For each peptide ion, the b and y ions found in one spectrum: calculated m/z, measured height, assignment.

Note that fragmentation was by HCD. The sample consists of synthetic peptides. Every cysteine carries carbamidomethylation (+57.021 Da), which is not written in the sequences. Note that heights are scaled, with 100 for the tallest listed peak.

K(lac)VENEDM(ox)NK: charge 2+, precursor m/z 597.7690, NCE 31
147.113 ... 9 = y1
261.156 ... 15 = y2
272.142 ... 1 = b4++
300.192 ... 50 = b2
394.177 ... 1 = b6++
408.191 ... 22 = y3
429.234 ... 15 = b3
467.695 ... 1 = b7++
497.711 ... 1 = y8++
523.218 ... 18 = y4
543.277 ... 4 = b4
652.261 ... 13 = y5
672.320 ... 4 = b5
766.304 ... 33 = y6
787.347 ... 5 = b6
895.346 ... 100 = y7
934.382 ... 1 = b7
994.415 ... 35 = y8
1048.425 ... 2 = b8

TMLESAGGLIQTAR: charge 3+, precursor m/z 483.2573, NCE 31
174.106 ... 1 = y3++
175.119 ... 20 = y1
233.095 ... 18 = b2
238.135 ... 4 = y4++
246.156 ... 9 = y2
294.677 ... 10 = y5++
346.180 ... 7 = b3
347.204 ... 39 = y3
351.219 ... 1 = y6++
443.759 ... 1 = y9++
475.222 ... 4 = b4
475.262 ... 100 = y4
562.254 ... 3 = b5
588.346 ... 51 = y5
633.291 ... 1 = b6
690.313 ... 1 = b7
701.430 ... 4 = y6
747.334 ... 10 = b8
758.452 ... 4 = y7
815.473 ... 9 = y8
860.418 ... 7 = b9
886.510 ... 2 = y9
973.543 ... 11 = y10
1102.585 ... 1 = y11

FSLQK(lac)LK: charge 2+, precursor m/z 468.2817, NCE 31
147.113 ... 49 = y1
235.108 ... 100 = b2
260.197 ... 3 = y2
294.689 ... 1 = y4++
348.192 ... 6 = b3
351.231 ... 9 = y5++
395.229 ... 2 = b6++
460.313 ... 51 = y3
476.250 ... 10 = b4
588.372 ... 47 = y4
676.366 ... 4 = b5
701.456 ... 74 = y5
789.451 ... 1 = b6

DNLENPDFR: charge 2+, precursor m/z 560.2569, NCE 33
175.119 ... 48 = y1
230.077 ... 100 = b2
267.637 ... 3 = y4++
322.187 ... 100 = y2
343.161 ... 11 = b3
437.214 ... 6 = y3
534.267 ... 51 = y4
648.310 ... 76 = y5
777.353 ... 69 = y6
890.437 ... 31 = y7

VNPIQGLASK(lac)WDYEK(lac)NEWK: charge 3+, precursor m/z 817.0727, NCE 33
147.113 ... 67 = y1
214.119 ... 80 = b2
311.171 ... 46 = b3
333.192 ... 57 = y2
424.255 ... 13 = b4
462.235 ... 19 = y3
576.278 ... 50 = y4
609.336 ... 15 = b6
722.420 ... 21 = b7
776.394 ... 65 = y5
793.457 ... 22 = b8
905.436 ... 64 = y6
994.492 ... 19 = b16++
1068.500 ... 80 = y7
1183.527 ... 100 = y8
1369.606 ... 70 = y9

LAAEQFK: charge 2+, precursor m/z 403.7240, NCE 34
147.113 ... 40 = y1
185.128 ... 52 = b2
256.166 ... 4 = b3
294.181 ... 81 = y2
422.240 ... 31 = y3
551.282 ... 32 = y4
622.320 ... 99 = y5
693.357 ... 100 = y6

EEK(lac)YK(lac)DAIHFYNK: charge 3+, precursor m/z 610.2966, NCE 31
131.081 ... 1 = y2++
147.113 ... 48 = y1
259.092 ... 10 = b2
261.156 ... 46 = y2
354.677 ... 25 = y5++
411.219 ... 12 = y6++
424.219 ... 34 = y3
446.737 ... 20 = y7++
459.209 ... 13 = b3
504.251 ... 42 = y8++
571.287 ... 38 = y4
604.309 ... 100 = y9++
622.272 ... 2 = b4
629.801 ... 1 = b9++
685.841 ... 82 = y10++
708.346 ... 65 = y5
785.899 ... 20 = y11++
821.430 ... 16 = y6
892.468 ... 16 = y7
937.415 ... 1 = b6
1007.495 ... 44 = y8
1207.611 ... 11 = y9
1370.674 ... 2 = y10

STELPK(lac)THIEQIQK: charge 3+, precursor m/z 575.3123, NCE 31
147.113 ... 18 = y1
189.087 ... 30 = b2
275.171 ... 10 = y2
318.130 ... 14 = b3
388.255 ... 3 = y3
431.214 ... 5 = b4
448.253 ... 1 = y7++
498.777 ... 2 = y8++
516.314 ... 4 = y4
528.266 ... 1 = b5
540.290 ... 1 = b9++
598.835 ... 9 = y9++
604.812 ... 1 = b10++
645.357 ... 7 = y5
647.362 ... 100 = y10++
668.841 ... 1 = b11++
703.904 ... 17 = y11++
758.441 ... 5 = y6
768.425 ... 9 = y12++
789.412 ... 1 = b13++
818.949 ... 2 = y13++
895.500 ... 4 = y7
996.547 ... 14 = y8
1196.663 ... 1 = y9
1293.716 ... 3 = y10

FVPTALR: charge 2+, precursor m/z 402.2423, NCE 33
175.119 ... 32 = y1
247.144 ... 29 = b2
279.174 ... 3 = y5++
288.203 ... 1 = y2
359.240 ... 21 = y3
460.288 ... 1 = y4
557.341 ... 100 = y5
656.409 ... 18 = y6

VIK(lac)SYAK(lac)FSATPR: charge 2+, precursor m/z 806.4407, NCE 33
175.119 ... 8 = y1
213.160 ... 9 = b2
272.172 ... 15 = y2
373.219 ... 11 = y3
413.276 ... 18 = b3
444.257 ... 7 = y4
500.308 ... 2 = b4
531.289 ... 18 = y5
678.357 ... 34 = y6
700.364 ... 1 = y11++
878.473 ... 26 = y7
949.510 ... 47 = y8
1112.573 ... 43 = y9
1199.605 ... 100 = y10
1399.722 ... 44 = y11